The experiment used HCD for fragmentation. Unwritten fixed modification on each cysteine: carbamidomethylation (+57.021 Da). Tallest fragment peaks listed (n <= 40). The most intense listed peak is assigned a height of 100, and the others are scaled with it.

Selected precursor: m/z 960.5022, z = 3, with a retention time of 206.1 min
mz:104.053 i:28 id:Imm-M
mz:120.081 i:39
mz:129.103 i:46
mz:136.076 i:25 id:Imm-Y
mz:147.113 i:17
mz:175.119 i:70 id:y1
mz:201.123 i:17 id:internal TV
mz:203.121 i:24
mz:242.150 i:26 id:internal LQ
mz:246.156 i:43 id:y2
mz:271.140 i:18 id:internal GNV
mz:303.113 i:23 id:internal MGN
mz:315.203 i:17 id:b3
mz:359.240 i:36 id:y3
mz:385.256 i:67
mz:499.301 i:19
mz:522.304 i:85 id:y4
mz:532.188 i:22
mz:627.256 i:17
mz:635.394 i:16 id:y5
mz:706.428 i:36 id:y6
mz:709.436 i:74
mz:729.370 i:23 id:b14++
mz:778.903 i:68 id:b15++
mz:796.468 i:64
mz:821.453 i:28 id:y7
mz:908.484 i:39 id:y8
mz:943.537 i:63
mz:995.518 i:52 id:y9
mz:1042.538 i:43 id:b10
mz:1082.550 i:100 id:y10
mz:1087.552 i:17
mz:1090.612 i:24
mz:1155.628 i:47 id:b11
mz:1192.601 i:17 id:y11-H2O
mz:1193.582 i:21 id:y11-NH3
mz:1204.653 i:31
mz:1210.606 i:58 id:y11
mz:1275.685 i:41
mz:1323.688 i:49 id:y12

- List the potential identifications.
  KVSPETVDSVIMGNVLQSSSDAIYLAR - secure

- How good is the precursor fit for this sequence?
  Since the calculated m/z is 960.4988, the error works out to +3.5 ppm.

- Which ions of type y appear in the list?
  y1, y2, y3, y4, y5, y6, y7, y8, y9, y10, y11 and y12.

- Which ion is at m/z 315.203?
  m/z 315.203 is due to b3, that is, the first 3 residues (KVS), charge 1+.

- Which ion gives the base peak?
  m/z 1082.550 is due to y10, that is, the last 10 residues (SSSDAIYLAR), charge 1+.